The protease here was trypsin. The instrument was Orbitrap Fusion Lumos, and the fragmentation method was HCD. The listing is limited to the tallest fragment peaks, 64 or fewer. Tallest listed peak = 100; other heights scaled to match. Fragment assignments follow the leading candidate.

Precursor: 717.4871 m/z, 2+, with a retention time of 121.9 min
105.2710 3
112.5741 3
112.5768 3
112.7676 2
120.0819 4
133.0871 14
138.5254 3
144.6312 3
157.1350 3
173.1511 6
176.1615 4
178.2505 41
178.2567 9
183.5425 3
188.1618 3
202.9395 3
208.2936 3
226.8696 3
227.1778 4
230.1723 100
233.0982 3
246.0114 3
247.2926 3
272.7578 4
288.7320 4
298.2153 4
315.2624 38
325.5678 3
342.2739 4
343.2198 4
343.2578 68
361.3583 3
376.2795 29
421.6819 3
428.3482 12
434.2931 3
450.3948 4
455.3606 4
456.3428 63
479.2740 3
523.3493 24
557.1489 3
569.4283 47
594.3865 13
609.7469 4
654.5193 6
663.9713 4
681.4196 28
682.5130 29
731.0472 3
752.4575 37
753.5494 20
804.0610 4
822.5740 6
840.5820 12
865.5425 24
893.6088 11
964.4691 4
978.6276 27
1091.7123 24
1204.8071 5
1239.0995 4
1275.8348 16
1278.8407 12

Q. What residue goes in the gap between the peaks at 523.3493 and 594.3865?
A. For a gap of 71.0372, the match is alanine (A), with residue mass 71.0371.

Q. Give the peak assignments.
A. 376.28 y1 +K[+229.1629], 523.35 y2 +F, 594.39 y3 +A, 681.42 y4 +S, 752.46 y5 +A, 865.54 y6 +L, 978.63 y7 +L, 1091.71 y8 +I, 343.26 b1 +[+229.1629]-L, 456.34 b2 +I, 569.43 b3 +L, 682.51 b4 +L, 753.55 b5 +A, 840.58 b6 +S, 822.57 b6-18, 893.61 b7-18, 315.26 a1, 428.35 a2, 654.52 a4, 227.18 internal IL, 298.22 internal LLA, 120.08 imm(F), 230.17 intact tag

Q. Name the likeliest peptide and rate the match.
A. [+229.1629]-LILLASAFK[+229.1629]
Match confidence: 99%

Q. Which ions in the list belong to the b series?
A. b1, b2, b3, b4, b5 and b6.

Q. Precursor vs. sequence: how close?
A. Calc. m/z 717.4784, error +12.1 ppm.

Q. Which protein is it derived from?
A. DUF362 domain-containing protein (Dhaf_0920, B8FY96), residues 327 to 335.

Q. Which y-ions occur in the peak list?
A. y1, y2, y3, y4, y5, y6, y7 and y8.